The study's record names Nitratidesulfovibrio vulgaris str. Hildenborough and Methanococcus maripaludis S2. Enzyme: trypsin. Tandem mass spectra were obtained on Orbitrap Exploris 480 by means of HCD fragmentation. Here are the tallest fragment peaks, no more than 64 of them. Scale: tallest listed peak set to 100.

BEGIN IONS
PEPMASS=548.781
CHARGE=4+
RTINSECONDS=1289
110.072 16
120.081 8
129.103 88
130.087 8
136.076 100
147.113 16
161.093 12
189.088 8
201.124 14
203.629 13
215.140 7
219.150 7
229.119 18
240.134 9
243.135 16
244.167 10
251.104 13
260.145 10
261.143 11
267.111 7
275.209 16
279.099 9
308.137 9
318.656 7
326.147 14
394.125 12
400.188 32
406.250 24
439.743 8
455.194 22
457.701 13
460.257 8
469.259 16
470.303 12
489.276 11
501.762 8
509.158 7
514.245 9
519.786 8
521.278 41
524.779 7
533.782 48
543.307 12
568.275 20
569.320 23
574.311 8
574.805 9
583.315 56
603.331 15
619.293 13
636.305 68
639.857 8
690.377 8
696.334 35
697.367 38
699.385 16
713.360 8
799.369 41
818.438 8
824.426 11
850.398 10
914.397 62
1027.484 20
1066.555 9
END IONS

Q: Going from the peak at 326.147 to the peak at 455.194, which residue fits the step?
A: The gap is 129.047, which matches glutamate (E), residue mass 129.043.

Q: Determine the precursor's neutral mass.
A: The neutral mass is 2191.095 Da, from (m/z − 1.00728) × 4.

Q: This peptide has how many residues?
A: Its length is 18 residues.

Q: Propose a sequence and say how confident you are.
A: TSHELQKIEVIDYDDMKK
Match confidence: 99%

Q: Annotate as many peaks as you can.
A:
m/z 110.072: imm(H)
m/z 129.103: y1-H2O
m/z 130.087: y1-NH3
m/z 136.076: imm(Y)
m/z 147.113: y1
m/z 161.093: a2
m/z 189.088: b2
m/z 201.124: internal EV-CO
m/z 203.629: y3^2
m/z 215.140: internal EL-CO
m/z 229.119: internal EV
m/z 243.135: internal EL
m/z 251.104: internal DY-CO
m/z 260.145: internal MK
m/z 261.143: y4^2
m/z 267.111: internal HE
m/z 275.209: y2
m/z 279.099: internal DY
m/z 308.137: b3-H2O
m/z 318.656: y5^2
m/z 326.147: b3
m/z 394.125: internal DYD
m/z 400.188: y6^2
m/z 406.250: y3
m/z 455.194: b4
m/z 457.701: y7^2
m/z 460.257: b8-H2O^2
m/z 469.259: b8^2
m/z 470.303: internal KIEV
m/z 501.762: y16^4
m/z 514.245: y8^2
m/z 521.278: y4
m/z 524.779: b9-H2O^2
m/z 533.782: b9^2
m/z 568.275: b5
m/z 574.311: b10-H2O^2
m/z 574.805: b10-NH3^2
m/z 583.315: b10^2
m/z 619.293: y10-H2O^2
m/z 636.305: y5
m/z 639.857: b11^2
m/z 696.334: b6
m/z 697.367: b12^2
m/z 799.369: y6
m/z 824.426: b7
m/z 914.397: y7
m/z 1027.484: y8
m/z 1066.555: b9
Further peaks fit a co-eluting peptide: RVGMVFQKPNPFPK (3+), giving y2 244.167, b5 543.307, b6 690.377, y6 699.385, b7 818.438